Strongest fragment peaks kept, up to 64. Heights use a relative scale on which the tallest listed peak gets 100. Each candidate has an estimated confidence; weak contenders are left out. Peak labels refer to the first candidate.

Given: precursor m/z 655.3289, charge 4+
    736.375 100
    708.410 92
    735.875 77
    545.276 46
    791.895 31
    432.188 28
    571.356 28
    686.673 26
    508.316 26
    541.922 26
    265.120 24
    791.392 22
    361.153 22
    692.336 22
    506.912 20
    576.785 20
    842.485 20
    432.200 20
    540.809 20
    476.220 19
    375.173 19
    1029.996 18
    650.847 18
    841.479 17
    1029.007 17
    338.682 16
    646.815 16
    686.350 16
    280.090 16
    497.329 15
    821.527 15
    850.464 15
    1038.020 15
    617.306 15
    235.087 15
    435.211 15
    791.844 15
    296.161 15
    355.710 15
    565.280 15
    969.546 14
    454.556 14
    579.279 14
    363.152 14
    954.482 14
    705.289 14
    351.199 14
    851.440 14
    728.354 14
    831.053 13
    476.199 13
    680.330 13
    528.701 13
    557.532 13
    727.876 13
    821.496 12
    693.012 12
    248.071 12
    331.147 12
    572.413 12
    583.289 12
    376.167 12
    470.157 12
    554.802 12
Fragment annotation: 571.36 [y5]; 708.41 [y6]; 821.50 [y7]; 735.88 [y13 2+]; 361.15 [b3]; 432.19 [b4]; 545.28 [b5]; 791.39 [y14-NH3 2+]; 736.38 [y13 2+ M+1]; 791.90 [y14-NH3 2+ M+1]
Leading candidate: TMQALPYNTQGNSNNYLHLSVPR
Assignment confidence: good, 90%
Formula: C113H176N34O36S
Calculated monoisotopic mass: 2617.2707 Da
Species: Bos taurus
Order not shown by the fragments: T1-Q3, P6-Q10, G11-Y16, L19-R23

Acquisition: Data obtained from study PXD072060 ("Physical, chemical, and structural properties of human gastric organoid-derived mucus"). Species in the dataset: Homo sapiens and Sus scrofa domesticus. Sample conditions: material: bioengineered gastric mucus (organoid air-liquid interface monolayer); strain: gastric organoid. Proteins were proteolysed with trypsin. The measurements were made on Bruker Daltonics timsTOF series.